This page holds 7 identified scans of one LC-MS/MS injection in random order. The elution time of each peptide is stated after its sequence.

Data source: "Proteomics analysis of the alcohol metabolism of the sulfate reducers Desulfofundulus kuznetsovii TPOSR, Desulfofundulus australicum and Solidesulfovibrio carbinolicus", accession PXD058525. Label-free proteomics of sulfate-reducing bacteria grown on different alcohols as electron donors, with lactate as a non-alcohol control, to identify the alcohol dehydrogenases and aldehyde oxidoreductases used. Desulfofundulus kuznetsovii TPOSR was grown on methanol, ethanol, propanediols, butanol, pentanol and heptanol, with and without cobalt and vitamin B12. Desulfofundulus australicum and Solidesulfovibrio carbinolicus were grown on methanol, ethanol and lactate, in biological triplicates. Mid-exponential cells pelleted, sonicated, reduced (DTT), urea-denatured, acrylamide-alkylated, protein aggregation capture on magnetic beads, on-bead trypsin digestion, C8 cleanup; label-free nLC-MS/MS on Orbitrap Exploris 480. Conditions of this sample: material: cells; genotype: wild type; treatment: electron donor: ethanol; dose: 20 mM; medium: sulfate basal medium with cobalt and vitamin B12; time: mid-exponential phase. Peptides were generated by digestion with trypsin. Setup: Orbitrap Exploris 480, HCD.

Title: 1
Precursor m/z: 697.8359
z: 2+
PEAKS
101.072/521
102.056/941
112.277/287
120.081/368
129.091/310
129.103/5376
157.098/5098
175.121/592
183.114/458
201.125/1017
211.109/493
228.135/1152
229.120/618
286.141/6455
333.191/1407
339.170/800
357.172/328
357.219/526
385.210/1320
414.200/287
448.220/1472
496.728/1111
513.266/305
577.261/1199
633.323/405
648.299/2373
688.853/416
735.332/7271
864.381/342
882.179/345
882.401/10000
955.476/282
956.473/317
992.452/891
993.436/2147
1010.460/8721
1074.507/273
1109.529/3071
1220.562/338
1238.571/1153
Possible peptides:
- GVEVQFSAEDASR, probability 99%
Peak identities: immonium Q (101.072) | immonium E (102.056) | immonium F (120.081) | a2 (129.103) | b2 (157.098) | y1 (175.121) | internal VE-CO (201.125) | internal VE-H2O (211.109) | internal VQ (228.135) | internal VE (229.120) | b3 (286.141) | y3 (333.191) | b4 (385.210) | y4 (448.220) | y9-H2O++ (496.728) | b5 (513.266) | y5 (577.261) | y6 (648.299) | y7 (735.332) | y8 (882.401) | y9-H2O (992.452) | y9-NH3 (993.436) | y9 (1010.460) | y10 (1109.529) | b12 (1220.562) | y11 (1238.571)
RT (min): 21.2

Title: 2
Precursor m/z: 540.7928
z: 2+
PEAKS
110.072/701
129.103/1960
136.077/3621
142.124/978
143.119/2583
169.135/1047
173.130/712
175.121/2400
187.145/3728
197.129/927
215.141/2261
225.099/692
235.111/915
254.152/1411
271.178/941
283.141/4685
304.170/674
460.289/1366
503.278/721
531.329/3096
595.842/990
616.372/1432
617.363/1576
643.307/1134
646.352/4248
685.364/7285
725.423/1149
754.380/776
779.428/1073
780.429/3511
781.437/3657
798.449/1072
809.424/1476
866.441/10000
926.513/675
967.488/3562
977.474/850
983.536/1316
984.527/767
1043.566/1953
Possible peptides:
- LTGYDAATLR, probability 99%
Peak identities: immonium Y (136.077) | y1 (175.121) | a2 (187.145) | b2-H2O (197.129) | b2 (215.141) | b3-H2O (254.152) | y2-NH3 (271.178) | y4 (460.289) | y5 (531.329) | y6 (646.352) | y7 (809.424) | y8 (866.441) | y9 (967.488)
RT (min): 19.1

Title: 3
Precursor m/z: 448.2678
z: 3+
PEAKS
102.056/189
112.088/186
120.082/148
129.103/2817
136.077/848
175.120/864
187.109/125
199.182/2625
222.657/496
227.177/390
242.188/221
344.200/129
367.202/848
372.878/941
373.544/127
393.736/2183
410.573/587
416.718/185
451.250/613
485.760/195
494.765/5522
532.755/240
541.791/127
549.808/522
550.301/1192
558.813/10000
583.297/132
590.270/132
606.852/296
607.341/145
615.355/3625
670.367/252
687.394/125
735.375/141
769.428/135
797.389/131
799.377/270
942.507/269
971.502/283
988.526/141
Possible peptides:
- LLKSDVNELRR, probability 99%
Peak identities: immonium E (102.056) | immonium R-NH3 (112.088) | y1 (175.120) | a2 (199.182) | y3++ (222.657) | b2 (227.177) | internal LK (242.188) | y5++ (344.200) | y9+++ (372.878) | y6++ (393.736) | y10+++ (410.573) | y7++ (451.250) | y8-H2O++ (485.760) | y8++ (494.765) | y9-H2O++ (549.808) | y9-NH3++ (550.301) | y9++ (558.813) | y10++ (615.355) | y5-NH3 (670.367) | y5 (687.394) | y8-NH3 (971.502) | y8 (988.526)
RT (min): 11.6

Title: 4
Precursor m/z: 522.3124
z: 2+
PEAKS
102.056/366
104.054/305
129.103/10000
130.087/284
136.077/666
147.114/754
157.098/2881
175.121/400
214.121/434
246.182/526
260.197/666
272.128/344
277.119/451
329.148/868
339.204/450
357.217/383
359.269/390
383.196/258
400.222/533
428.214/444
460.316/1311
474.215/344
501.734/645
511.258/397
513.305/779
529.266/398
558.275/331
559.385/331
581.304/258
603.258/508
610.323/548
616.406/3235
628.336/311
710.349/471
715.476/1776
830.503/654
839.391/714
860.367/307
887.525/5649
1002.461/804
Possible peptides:
- GVGDVGVTVLK, probability 99%
Peak identities: a2 (129.103) | y1-NH3 (130.087) | y1 (147.114) | b2 (157.098) | b3 (214.121) | y2 (260.197) | internal VGD (272.128) | b4 (329.148) | internal VGVT (357.217) | y3 (359.269) | a5 (400.222) | b5 (428.214) | y4 (460.316) | parent-H2O++ (513.305) | y5 (559.385) | y6 (616.406) | y7 (715.476) | y8 (830.503) | y9 (887.525)
Probably co-isolated: MRDAEQEIIYEEYKDR, 4+, precursor 522.75. Ions: y1 (175.121) | b4 (474.215) | y4 (581.304) | b5 (603.258) | y5 (710.349) | y6 (839.391) | b7 (860.367) | y7 (1002.461)
RT (min): 22.9

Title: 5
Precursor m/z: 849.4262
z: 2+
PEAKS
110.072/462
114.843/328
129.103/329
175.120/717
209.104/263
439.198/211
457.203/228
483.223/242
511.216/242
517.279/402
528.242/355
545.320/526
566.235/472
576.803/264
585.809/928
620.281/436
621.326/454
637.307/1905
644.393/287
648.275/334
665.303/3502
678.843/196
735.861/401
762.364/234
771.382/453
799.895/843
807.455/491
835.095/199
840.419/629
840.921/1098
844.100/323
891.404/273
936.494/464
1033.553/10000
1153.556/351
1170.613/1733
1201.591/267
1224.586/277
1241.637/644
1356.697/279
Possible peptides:
- VGANDAHPEYVAWLR, probability 99%
Peak identities: immonium H (110.072) | a2 (129.103) | y1 (175.120) | internal AH (209.104) | b5-H2O (439.198) | b5 (457.203) | b6-NH3 (511.216) | y8++ (517.279) | b6 (528.242) | y4 (545.320) | y9-H2O++ (576.803) | y9++ (585.809) | y10++ (621.326) | a7 (637.307) | y5 (644.393) | b7-NH3 (648.275) | b7 (665.303) | y11++ (678.843) | y12++ (735.861) | b8 (762.364) | y13++ (771.382) | y14++ (799.895) | y6 (807.455) | parent-H2O++ (840.419) | parent-NH3++ (840.921) | b9 (891.404) | y7 (936.494) | y8 (1033.553) | y9 (1170.613) | b12 (1224.586) | y10 (1241.637)
RT (min): 27.7

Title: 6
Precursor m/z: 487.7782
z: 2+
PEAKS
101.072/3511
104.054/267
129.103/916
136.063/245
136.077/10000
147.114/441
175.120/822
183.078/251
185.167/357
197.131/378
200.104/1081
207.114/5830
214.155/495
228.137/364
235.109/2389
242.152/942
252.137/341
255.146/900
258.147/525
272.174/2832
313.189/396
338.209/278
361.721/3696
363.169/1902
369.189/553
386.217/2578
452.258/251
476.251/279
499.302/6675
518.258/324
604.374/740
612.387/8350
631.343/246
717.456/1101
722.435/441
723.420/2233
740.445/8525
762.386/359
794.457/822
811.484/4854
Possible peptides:
- YAQLLNPR, probability 99%
Peak identities: immonium Q (101.072) | immonium Y (136.077) | y1 (175.120) | internal AQ (200.104) | a2 (207.114) | internal QL-CO (214.155) | internal LN (228.137) | b2 (235.109) | internal QL (242.152) | y2-NH3 (255.146) | y2 (272.174) | internal AQL (313.189) | b3 (363.169) | y3-NH3 (369.189) | y3 (386.217) | b4 (476.251) | y4 (499.302) | y5 (612.387) | y6-NH3 (723.420) | y6 (740.445) | y7-NH3 (794.457) | y7 (811.484)
RT (min): 18.4

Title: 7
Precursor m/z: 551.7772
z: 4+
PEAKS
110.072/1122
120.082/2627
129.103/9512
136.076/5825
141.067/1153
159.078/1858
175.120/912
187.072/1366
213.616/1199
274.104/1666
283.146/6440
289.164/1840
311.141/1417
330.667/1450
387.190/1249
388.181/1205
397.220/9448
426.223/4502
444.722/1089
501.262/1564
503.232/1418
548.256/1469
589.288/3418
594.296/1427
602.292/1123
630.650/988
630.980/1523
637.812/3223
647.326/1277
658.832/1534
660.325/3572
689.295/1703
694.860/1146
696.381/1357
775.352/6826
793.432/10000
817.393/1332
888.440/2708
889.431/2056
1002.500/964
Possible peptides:
- GEKGMADKLSGELLDAYHNR, probability 99%
Peak identities: immonium H (110.072) | immonium Y (136.076) | a2 (159.078) | y1 (175.120) | b2 (187.072) | y3++ (213.616) | internal SGE (274.104) | y2 (289.164) | y5++ (330.667) | internal LSGE (387.190) | y6++ (388.181) | y3 (426.223) | y7++ (444.722) | y8++ (501.262) | b5 (503.232) | y4 (589.288) | y10++ (594.296) | b12++ (602.292) | y17+++ (630.650) | y17+++ 13C (630.980) | y11++ (637.812) | b13++ (658.832) | y5 (660.325) | b7 (689.295) | y6 (775.352) | b8 (817.393) | y7 (888.440)
RT (min): 26.6